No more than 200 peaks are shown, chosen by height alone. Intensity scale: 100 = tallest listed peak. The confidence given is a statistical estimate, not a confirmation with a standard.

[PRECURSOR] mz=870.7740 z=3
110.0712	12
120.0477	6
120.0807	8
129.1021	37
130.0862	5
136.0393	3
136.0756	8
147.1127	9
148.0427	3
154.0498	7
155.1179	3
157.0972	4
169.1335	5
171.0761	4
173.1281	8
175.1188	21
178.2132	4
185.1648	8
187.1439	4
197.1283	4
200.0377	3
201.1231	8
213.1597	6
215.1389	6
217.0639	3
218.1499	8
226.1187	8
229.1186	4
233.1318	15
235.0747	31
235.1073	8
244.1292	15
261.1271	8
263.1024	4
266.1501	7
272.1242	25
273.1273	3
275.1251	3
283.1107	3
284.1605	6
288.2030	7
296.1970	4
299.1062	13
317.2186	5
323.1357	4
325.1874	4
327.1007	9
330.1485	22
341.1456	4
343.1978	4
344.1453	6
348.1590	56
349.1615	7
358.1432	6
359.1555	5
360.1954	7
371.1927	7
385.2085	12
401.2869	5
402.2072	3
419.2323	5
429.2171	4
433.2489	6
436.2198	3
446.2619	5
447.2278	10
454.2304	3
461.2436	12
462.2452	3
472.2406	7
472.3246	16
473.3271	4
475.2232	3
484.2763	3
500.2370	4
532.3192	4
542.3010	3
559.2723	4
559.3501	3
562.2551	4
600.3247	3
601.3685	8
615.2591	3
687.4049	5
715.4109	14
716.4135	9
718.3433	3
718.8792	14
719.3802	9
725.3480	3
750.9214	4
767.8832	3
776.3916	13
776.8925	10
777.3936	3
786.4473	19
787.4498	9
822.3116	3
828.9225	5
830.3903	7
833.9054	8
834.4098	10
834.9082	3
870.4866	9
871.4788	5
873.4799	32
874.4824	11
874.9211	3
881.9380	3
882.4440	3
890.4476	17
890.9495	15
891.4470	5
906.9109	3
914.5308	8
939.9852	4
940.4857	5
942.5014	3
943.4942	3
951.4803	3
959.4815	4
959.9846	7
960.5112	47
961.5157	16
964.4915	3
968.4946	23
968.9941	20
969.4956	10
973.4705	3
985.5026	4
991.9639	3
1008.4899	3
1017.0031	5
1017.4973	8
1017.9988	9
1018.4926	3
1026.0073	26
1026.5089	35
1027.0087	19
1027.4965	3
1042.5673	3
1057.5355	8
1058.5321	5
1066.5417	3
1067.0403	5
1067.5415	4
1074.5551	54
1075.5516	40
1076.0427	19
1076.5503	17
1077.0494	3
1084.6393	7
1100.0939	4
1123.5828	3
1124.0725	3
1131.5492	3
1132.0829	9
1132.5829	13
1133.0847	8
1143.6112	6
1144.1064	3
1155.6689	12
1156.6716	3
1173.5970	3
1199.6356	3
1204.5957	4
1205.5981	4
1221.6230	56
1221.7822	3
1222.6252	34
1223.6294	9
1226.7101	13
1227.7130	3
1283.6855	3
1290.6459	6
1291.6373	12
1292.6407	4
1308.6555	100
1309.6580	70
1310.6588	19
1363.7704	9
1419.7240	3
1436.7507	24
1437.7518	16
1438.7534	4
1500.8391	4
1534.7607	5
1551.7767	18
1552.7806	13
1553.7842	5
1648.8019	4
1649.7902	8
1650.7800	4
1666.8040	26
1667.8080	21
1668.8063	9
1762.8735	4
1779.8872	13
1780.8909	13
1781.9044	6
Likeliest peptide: ISM[+15.9949]LVDGVLDDKSFNSSANEALLR
Posterior probability: 0.99
Close rivals: none found
PTMs: oxidation on M3 | Matched intensity: 79% | Neutral mass: 2609.300 Da | Stretches of unproven order: I1-S2
Fragment matches: 1308.66 y12 | 1309.66 y12 isotope | 1221.62 y11 | 348.16 b3 | 1074.56 y10 | 960.51 y9 | 1075.55 y10 isotope | 129.10 int GV-CO | 1026.51 y19²⁺ isotope | 1222.63 y11 isotope | 873.48 y8 | 235.07 int SM[+15.9949] | 1666.80 y15 | 1026.01 y19²⁺ | 272.12 int VDG | 1436.75 y13 | 968.49 y18²⁺ | 330.15 b3-H2O | 1667.81 y15 isotope | 175.12 y1 | 968.99 y18²⁺ isotope | 786.45 y7 | 1310.66 y12 2nd isotope | 1027.01 y19²⁺ 2nd isotope | 1551.78 y14 | 1076.55 y10 2nd isotope | 890.45 y16²⁺ | 961.52 y9 isotope | 1437.75 y13 isotope | 472.32 y4 | 890.95 y16²⁺ isotope | 244.13 int DK | 233.13 int M[+15.9949]L-CO | 715.41 y6 | 718.88 y13²⁺ | 1779.89 y16 | 1552.78 y14 isotope | 1780.89 y16 isotope | 1132.58 y21²⁺ isotope | 776.39 y14²⁺ | 1291.64 y12-NH3 | 461.24 b4 | 385.21 int LVDG | 874.48 y8 isotope | 969.50 y18²⁺ 2nd isotope | 776.89 y14²⁺ isotope | 447.23 int SM[+15.9949]LV | 834.41 y15²⁺ isotope | 719.38 y13²⁺ isotope | 1223.63 y11 2nd isotope | 1018.00 y19-NH3²⁺ isotope | 716.41 y6 isotope | 1668.81 y15 2nd isotope | 787.45 y7 isotope | 1132.08 y21²⁺ | 833.91 y15²⁺ | 201.12 b2 | 1649.79 y15-NH3 | 1017.50 y19-NH3²⁺ | 173.13 a2 | 185.16 int LV-CO | 235.11 int SF | 1133.08 y21²⁺ 2nd isotope | 261.13 int M[+15.9949]L | 120.08 Imm-F | 601.37 y5 | 1057.54 y10-NH3 | 959.98 y18-NH3²⁺ | 349.16 b3 isotope | 371.19 int VDGV | 360.20 int M[+15.9949]LV | 288.20 y2 | 472.24 int LDDK | 433.25 a4 | 344.15 int LDD | 1290.65 y12-H2O | 284.16 b3-CH4SO | 213.16 int LV | 1781.90 y16 2nd isotope | 1067.04 y20-H2O²⁺ isotope | 401.29 y3 | 940.49 y17²⁺ isotope | 1553.78 y14 2nd isotope | 891.45 y16²⁺ 2nd isotope | 1534.76 y14-NH3 | 359.16 int DDK | 1058.53 y10-NH3 isotope | 1017.00 y19-H2O²⁺ | 1067.54 y20-H2O²⁺ 2nd isotope | 939.99 y17²⁺ | 1292.64 y12-NH3 isotope | 1204.60 y11-NH3 | 959.48 y18-H2O²⁺ | 229.12 int LD | 1438.75 y13 2nd isotope | 1650.78 y15-NH3 isotope | 1205.60 y11-NH3 isotope | 1648.80 y15-H2O | 473.33 y4 isotope | 157.10 int GV | 1762.87 y16-NH3 | 942.50 y9-H2O | 1419.72 y13-NH3 | 881.94 y16-NH3²⁺ | 882.44 y16-NH3²⁺ isotope | 273.13 int VDG isotope | 542.30 b5-H2O | 217.06 int SM[+15.9949]-H2O | 1027.50 y19²⁺ 3rd isotope | 462.25 b4 isotope | 777.39 y14²⁺ 2nd isotope | 475.22 int M[+15.9949]LVD | 943.49 y9-H2O isotope | 1066.54 y20-H2O²⁺ | 767.88 y14-NH3²⁺ | 834.91 y15²⁺ 2nd isotope | 1018.49 y19-NH3²⁺ 2nd isotope

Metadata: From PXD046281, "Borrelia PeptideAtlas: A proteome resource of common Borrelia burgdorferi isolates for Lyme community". The sample under study is from Borreliella burgdorferi. Recorded for this sample: run type: fraction series; strain: B31-5A4; extract: total proteome, high pH reversed-phase fractionation; fraction: fraction 5.